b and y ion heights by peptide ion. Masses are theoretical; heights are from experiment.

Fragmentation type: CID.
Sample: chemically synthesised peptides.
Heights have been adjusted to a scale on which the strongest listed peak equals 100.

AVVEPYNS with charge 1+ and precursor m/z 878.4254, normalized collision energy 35
383.156(2) (y3)
399.224(2) (b4)
480.209(100) (y4)
496.277(1) (b5)
609.251(17) (y5)
659.340(10) (b6)
708.320(12) (y6)
773.383(24) (b7)

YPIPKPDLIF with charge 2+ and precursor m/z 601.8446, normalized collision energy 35
261.123(18) (b2)
279.170(6) (y2)
374.207(27) (b3)
406.221(1) (b7++)
415.245(4) (y7++)
462.763(10) (b8++)
471.260(1) (b4)
471.787(14) (y8++)
519.305(50) (b9++)
520.313(21) (y9++)
732.429(2) (y6)
811.435(7) (b7)
829.482(100) (y7)
924.519(21) (b8)
942.566(14) (y8)
1037.603(18) (b9)
1039.619(2) (y9)

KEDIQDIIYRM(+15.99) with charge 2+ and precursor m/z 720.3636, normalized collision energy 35
258.145(10) (b2)
322.154(7) (y2)
356.197(4) (y5++)
373.172(14) (b3)
421.716(9) (b7++)
485.218(28) (y3)
486.256(16) (b4)
534.281(10) (y8++)
559.790(2) (b9++)
591.795(2) (y9++)
598.302(36) (y4)
614.314(7) (b5)
637.841(36) (b10++)
656.316(19) (y10++)
711.386(100) (y5)
729.341(20) (b6)
826.413(29) (y6)
842.425(16) (b7)
954.471(36) (y7)
955.509(33) (b8)
1067.555(25) (y8)
1118.573(18) (b9)
1182.582(32) (y9)
1274.674(35) (b10)
1311.625(26) (y10)

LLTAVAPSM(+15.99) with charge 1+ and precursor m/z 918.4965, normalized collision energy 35
350.138(100) (y3)
399.260(2) (b4)
421.175(60) (y4)
498.329(4) (b5)
520.244(5) (y5)
569.366(53) (b6)
591.281(5) (y6)
666.419(5) (b7)
692.328(11) (y7)
753.451(35) (b8)
805.412(1) (y8)

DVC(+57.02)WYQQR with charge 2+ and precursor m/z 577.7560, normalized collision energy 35
175.119(1) (y1)
215.103(4) (b2)
303.178(7) (y2)
375.133(18) (b3)
431.236(16) (y3)
470.708(100) (y6++)
561.213(11) (b4)
594.299(23) (y4)
724.276(9) (b5)
780.379(30) (y5)
852.334(4) (b6)
940.409(17) (y6)
980.393(3) (b7)

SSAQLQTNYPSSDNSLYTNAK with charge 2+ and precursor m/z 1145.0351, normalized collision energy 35
433.241(6) (y4)
487.251(3) (b5)
596.304(11) (y5)
615.310(3) (b6)
709.388(3) (y6)
716.357(3) (b7)
796.420(6) (y7)
830.400(5) (b8)
901.913(2) (y16++)
910.463(6) (y8)
958.455(17) (y17++)
993.464(36) (b9)
1022.485(4) (y18++)
1025.490(4) (y9)
1058.003(2) (y19++)
1090.516(1) (b10)
1101.519(3) (y20++)
1112.522(6) (y10)
1177.548(1) (b11)
1199.554(4) (y11)
1296.607(100) (y12)
1379.607(2) (b13)
1459.670(19) (y13)
1493.650(1) (b14)
1573.713(10) (y14)
1580.682(1) (b15)
1674.761(13) (y15)
1693.766(4) (b16)
1802.819(4) (y16)
1856.830(4) (b17)
1915.903(2) (y17)
1957.877(2) (b18)